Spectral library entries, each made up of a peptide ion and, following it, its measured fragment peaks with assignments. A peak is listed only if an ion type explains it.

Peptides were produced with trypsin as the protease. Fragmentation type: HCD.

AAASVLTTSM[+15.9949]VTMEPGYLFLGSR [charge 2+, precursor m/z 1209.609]
1009.5470 → 100 y9;
1371.6733 → 25 y12 isotope;
319.1718 → 25 y3;
382.2079 → 24 b5-H2O;
579.3254 → 23 y5;
283.1398 → 23 b4-H2O;
400.2190 → 19 b5;
1370.6687 → 18 y12;
301.1506 → 9 b4;
175.1189 → 9 y1;
692.4095 → 9 y6;
432.2561 → 9 y4;
614.3501 → 8 b7;
596.3394 → 7 b7-H2O;
1703.7993 → 7 y15;
143.0815 → 7 b2;
214.1188 → 6 b3;
513.3024 → 6 b6;
1269.6260 → 6 y11;
697.3871 → 6 b8-H2O
Posterior probability: 0.95

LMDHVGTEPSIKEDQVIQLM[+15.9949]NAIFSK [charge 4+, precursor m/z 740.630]
129.1026 → 100 y1-H2O;
883.3982 → 94 b8;
120.0810 → 88 imm(F);
381.2140 → 86 y3;
826.4158 → 64 y7;
234.1445 → 61 y2;
1180.5731 → 56 b11;
939.4929 → 56 y8;
679.3752 → 54 y6;
596.2851 → 53 b5;
840.8976 → 52 b15^2+;
110.0716 → 51 imm(H);
890.4342 → 48 b16^2+;
147.1129 → 46 y1;
1067.5612 → 37 y9;
101.0713 → 24 imm(Q);
762.4139 → 23 y7-CH4SO;
1162.5535 → 23 b11-H2O;
865.3860 → 22 b8-H2O;
494.2986 → 21 y4;
130.0864 → 20 y1-NH3
Posterior probability: 0.99

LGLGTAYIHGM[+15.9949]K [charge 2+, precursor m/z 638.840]
929.4838 → 100 y9-CH4SO;
488.2276 → 96 y4;
993.4814 → 88 y9;
129.1024 → 83 y1-H2O;
171.1129 → 81 b2;
143.1181 → 76 a2;
424.2299 → 73 y4-CH4SO;
764.3759 → 67 y6;
351.1702 → 63 y3;
147.1131 → 55 y1;
771.4155 → 51 y7-CH4SO;
835.4147 → 49 y7;
700.3831 → 48 y6-CH4SO;
601.3127 → 44 y5;
136.0757 → 43 imm(Y);
110.0717 → 41 imm(H);
228.1341 → 38 internal GLG;
287.1717 → 34 y3-CH4SO;
872.4611 → 33 y8-CH4SO;
936.4600 → 31 y8;
130.0864 → 31 y1-NH3;
537.3156 → 31 y5-CH4SO;
975.4687 → 23 y9-H2O;
497.2461 → 21 y9^2+;
1099.5901 → 21 y11-CH4SO;
329.1819 → 18 internal GLGT
Posterior probability: 0.99

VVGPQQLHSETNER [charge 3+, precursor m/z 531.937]
171.1496 → 100 a2;
872.3870 → 62 y7;
735.3270 → 56 y6;
256.1661 → 33 b3;
985.4719 → 28 y8;
175.1193 → 27 y1;
199.1444 → 18 b2;
1113.5288 → 18 y9;
127.0870 → 17 internal GP-CO;
101.0716 → 16 imm(Q);
110.0719 → 15 imm(H);
411.1996 → 15 internal GPQQ;
155.0818 → 14 internal GP;
698.3376 → 13 y12^2+;
283.1409 → 12 internal GPQ;
226.1188 → 12 internal PQ;
519.2525 → 10 y4;
354.1784 → 10 internal PQQ;
648.2957 → 9 y5;
855.3648 → 4 y7-NH3;
854.3757 → 4 y7-H2O;
1224.5720 → 4 y10-NH3;
254.1503 → 4 internal VGP;
669.8270 → 3 y11^2+;
257.1247 → 3 internal QQ;
1096.5126 → 3 y9-NH3;
198.1243 → 3 internal PQ-CO;
251.1514 → 3 internal LH;
689.3298 → 3 y12-H2O^2+
Posterior probability: 0.99